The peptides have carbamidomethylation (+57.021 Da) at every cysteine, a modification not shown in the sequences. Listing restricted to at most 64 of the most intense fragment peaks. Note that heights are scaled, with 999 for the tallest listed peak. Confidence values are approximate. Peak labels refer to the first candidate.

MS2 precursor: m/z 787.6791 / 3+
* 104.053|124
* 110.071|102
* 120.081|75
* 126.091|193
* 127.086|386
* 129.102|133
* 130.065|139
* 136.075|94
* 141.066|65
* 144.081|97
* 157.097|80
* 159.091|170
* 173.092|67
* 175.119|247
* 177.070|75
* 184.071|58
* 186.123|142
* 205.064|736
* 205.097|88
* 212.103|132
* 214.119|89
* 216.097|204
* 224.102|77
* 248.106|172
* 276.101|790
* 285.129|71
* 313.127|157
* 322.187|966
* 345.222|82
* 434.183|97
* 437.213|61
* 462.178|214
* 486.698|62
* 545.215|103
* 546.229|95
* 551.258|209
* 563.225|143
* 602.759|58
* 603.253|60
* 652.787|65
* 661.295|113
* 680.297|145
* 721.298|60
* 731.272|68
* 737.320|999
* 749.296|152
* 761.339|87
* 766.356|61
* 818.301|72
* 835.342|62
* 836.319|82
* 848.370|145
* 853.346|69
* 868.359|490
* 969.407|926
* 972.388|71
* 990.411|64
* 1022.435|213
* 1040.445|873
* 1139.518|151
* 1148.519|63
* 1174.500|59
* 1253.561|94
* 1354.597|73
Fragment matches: nothing assigned
Best candidate: no confident match

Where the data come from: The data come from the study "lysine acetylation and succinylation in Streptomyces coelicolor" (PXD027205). In terms of species, the sample is from Streptomyces coelicolor. The study maps lysine acetylation and succinylation in Streptomyces coelicolor and tests how deleting the sirtuin-type deacylases CobB1 and CobB2 changes them. Wild type was profiled for the acetylome, and wild type, ∆SccobB1 and ∆SccobB2 were quantified in three biological replicates after antibody enrichment of acetylated or succinylated peptides. The digestion used trypsin. The spectra come from Q Exactive HF-X, and fragmentation was by HCD.